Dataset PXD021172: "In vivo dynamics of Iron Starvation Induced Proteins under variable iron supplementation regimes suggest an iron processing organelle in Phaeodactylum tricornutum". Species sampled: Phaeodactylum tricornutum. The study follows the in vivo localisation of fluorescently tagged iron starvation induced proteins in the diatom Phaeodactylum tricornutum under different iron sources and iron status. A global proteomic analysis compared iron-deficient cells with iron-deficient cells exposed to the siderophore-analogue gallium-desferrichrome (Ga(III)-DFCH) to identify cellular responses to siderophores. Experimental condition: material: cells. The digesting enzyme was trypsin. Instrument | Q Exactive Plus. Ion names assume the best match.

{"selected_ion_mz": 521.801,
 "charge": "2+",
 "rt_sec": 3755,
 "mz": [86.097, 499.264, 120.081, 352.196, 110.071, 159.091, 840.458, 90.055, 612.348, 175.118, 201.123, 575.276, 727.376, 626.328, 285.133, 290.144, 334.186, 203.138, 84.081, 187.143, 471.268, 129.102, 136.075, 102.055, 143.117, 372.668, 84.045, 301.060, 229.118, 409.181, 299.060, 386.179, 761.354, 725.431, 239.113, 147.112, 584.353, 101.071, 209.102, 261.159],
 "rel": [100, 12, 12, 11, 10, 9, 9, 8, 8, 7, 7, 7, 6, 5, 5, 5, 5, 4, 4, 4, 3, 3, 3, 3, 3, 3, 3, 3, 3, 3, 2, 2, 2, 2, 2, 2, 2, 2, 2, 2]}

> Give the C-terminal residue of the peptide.
A, that is, alanine.

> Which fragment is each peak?
90.055 y1, 203.138 y2, 352.196 b3, 499.264 b4, 612.348 b5, 725.431 b6, 840.458 b7, 334.186 b3-H2O, 187.143 a2, 471.268 a4, 584.353 a5, 201.123 LD-CO internal, 229.118 LD internal, 239.113 TH internal, 261.159 FL internal, 285.133 HF internal, 386.179 THF internal, 86.097 L/I immonium, 110.071 H immonium, 120.081 F immonium

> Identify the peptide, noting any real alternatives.
ITHFLLDIA - almost certain, 99%

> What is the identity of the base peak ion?
The peak at m/z 86.097 is L/I immonium: the immonium ion of leucine or isoleucine.

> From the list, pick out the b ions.
b3, b4, b5, b6 and b7.

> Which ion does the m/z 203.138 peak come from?
m/z 203.138 is due to y2, that is, the last 2 residues (IA), charge 1+.